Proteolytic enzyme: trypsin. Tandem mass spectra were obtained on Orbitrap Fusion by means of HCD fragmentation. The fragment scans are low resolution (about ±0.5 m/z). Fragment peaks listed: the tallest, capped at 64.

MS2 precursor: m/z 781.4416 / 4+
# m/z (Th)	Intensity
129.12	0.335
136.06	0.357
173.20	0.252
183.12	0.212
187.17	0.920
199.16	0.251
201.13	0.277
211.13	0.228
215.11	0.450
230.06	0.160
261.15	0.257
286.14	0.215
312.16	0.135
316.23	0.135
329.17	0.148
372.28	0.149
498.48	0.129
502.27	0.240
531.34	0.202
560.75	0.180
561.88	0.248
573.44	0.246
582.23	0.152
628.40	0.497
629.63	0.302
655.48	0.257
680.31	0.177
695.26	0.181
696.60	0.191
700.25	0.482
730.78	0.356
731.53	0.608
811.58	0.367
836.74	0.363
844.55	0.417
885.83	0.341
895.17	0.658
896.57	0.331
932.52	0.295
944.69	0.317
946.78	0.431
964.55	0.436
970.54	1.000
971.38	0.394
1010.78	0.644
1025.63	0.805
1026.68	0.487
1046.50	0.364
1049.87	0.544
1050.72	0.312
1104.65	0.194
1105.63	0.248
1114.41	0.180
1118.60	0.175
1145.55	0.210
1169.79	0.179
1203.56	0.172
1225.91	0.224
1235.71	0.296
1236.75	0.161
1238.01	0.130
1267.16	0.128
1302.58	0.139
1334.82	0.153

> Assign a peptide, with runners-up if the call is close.
TLAVERLLEPLVTQVTTLVNTNSKGPSNK (99%)

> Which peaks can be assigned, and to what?
129.12 (y1-H2O), 187.17 (a2), 215.11 (b2), 261.15 (y2), 286.14 (b3), 502.27 (y5), 561.88 (b10 2+), 573.44 (y11 2+), 680.31 (y13 2+), 700.25 (y20 3+), 730.78 (y14 2+), 844.55 (y16 2+), 895.17 (y17 2+), 896.57 (b8), 932.52 (y9), 944.69 (y18 2+), 946.78 (y26 3+), 970.54 (y27 3+), 1025.63 (b9), 1026.68 (b9 13C), 1046.50 (y10), 1049.87 (y20 2+), 1104.65 (b10-H2O), 1114.41 (y21 2+), 1145.55 (y11), 1203.56 (b22 2+), 1235.71 (b11), 1236.75 (b11 13C), 1334.82 (b12)

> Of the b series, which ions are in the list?
b2, b3, b8, b9, b10, b11, b12 and b22.